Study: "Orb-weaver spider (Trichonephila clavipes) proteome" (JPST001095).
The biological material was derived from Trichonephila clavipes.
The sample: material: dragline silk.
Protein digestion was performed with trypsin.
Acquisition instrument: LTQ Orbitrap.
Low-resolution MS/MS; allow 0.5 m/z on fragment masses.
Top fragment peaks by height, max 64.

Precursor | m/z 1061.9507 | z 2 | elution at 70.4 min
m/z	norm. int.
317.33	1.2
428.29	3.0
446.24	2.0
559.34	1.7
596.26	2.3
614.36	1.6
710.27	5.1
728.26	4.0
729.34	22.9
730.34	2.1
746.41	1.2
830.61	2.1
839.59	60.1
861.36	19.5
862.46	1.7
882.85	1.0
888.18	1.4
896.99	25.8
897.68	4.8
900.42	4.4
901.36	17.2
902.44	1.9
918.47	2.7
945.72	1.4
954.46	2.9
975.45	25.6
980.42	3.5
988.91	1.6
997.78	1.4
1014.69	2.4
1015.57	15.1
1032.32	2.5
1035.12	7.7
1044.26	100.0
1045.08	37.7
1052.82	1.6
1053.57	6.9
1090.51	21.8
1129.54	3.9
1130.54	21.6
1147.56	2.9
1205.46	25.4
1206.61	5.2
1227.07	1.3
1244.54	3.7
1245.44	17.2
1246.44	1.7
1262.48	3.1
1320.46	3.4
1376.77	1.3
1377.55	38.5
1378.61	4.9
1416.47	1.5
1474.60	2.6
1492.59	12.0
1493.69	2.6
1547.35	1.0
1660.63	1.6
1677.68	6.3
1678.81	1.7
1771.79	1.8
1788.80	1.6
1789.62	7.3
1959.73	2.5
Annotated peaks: 839.59 is y16^2, 1377.55 is y13, 896.99 is y17^2, 729.34 is b7-NH3, 861.36 is y8, 1245.44 is b12-NH3, 1492.59 is y14, 1789.62 is b17-NH3, 1378.61 is y13 13C, 900.42 is b9-NH3, 728.26 is b7-H2O, 1244.54 is b12-H2O, 1320.46 is y12, 1262.48 is b12, 954.46 is y18^2, 1147.56 is b11, 1493.69 is y14 13C, 1474.60 is y14-H2O, 1032.32 is b10, 1959.73 is b19-NH3, 730.34 is b7-NH3 13C, 446.24 is y4, 559.34 is y5, 862.46 is y8 13C, 1246.44 is b12-NH3 13C, 1416.47 is b14-NH3
Top candidate: QSDDGKDGNDDN(+0.98)GNMLEGLK - 50%; alternatively QSDDGKDGN(+0.98)DDNGNMLEGLK - 50%
The site of the modification is ambiguous.
From protein: Spider silk-constituting element SpiCE-NMi1 (SpiCE-NMi1, A0A8X6WI55); Species: Trichonephila clavipes; Precursor neutral mass: 2121.887 Da